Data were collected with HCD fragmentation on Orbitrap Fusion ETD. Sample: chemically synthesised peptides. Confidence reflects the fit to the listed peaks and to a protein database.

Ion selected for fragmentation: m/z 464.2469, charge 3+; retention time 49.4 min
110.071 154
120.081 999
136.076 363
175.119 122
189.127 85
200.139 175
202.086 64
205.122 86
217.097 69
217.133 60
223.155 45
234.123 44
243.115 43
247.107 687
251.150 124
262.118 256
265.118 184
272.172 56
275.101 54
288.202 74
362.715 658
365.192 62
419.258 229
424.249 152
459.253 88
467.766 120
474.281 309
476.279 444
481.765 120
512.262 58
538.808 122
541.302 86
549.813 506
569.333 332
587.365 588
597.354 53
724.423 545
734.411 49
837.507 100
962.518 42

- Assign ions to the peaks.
  H immonium = 110.071 | F immonium = 120.081 | Y immonium = 136.076 | y1 = 175.119 | internal IH-CO = 223.155 | internal FN-CO = 234.123 | internal IH = 251.150 | internal FN = 262.118 | a2 = 265.118 | b2-H2O = 275.101 | y2 = 288.202 | y5²⁺ = 362.715 | internal NIH = 365.192 | y6²⁺ = 419.258 | y7-NH3²⁺ = 467.766 | y3 = 474.281 | y7²⁺ = 476.279 | internal FNIH = 512.262 | y8-NH3²⁺ = 541.302 | y8²⁺ = 549.813 | y4 = 587.365 | y5 = 724.423 | y6 = 837.507

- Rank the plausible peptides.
  EYFNIHLWLR (0.99)

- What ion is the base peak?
  It is F immonium at m/z 120.081: the immonium ion of phenylalanine.

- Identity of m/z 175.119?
  It is y1 at m/z 175.119: the last residue (R), charge 1+.

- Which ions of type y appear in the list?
  y1, y2, y3, y4, y5, y6, y7 and y8.